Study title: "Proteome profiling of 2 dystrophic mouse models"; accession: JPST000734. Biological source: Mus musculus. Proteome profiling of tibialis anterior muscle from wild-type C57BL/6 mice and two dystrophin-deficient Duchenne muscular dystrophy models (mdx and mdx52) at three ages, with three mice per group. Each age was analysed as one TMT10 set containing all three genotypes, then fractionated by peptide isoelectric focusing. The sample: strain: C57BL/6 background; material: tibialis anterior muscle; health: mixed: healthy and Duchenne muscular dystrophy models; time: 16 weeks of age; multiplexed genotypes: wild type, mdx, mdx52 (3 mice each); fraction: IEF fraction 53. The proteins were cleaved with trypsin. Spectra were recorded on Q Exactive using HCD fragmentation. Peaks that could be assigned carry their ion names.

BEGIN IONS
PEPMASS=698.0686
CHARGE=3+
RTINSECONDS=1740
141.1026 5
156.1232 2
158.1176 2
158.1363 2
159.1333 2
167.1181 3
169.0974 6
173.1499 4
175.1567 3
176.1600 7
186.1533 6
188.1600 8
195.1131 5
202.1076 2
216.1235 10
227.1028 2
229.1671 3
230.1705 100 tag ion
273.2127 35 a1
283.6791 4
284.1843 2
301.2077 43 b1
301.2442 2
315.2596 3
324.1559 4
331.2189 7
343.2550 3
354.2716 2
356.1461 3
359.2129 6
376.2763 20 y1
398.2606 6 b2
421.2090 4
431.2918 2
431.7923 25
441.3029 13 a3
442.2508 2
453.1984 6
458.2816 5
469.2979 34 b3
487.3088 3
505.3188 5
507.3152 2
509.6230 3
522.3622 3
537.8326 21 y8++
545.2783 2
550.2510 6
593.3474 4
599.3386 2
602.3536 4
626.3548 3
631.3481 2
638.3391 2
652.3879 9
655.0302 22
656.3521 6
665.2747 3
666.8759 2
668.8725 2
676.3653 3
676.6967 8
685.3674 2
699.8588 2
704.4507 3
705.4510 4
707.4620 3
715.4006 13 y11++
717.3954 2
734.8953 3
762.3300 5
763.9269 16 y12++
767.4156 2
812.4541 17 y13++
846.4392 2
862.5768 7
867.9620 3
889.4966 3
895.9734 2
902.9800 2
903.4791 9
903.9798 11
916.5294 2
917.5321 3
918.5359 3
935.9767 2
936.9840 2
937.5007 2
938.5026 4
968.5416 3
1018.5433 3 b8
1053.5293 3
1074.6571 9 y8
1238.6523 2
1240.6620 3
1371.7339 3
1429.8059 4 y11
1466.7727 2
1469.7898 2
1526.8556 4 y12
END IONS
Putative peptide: [TMT6plex]-APAPPAM[Oxidation]HAVPR[Methyl]GFGK[TMT6plex]
Est. probability: 0.30
Other contenders: something else, probability 0.70
Observed mass: 2091.184 Da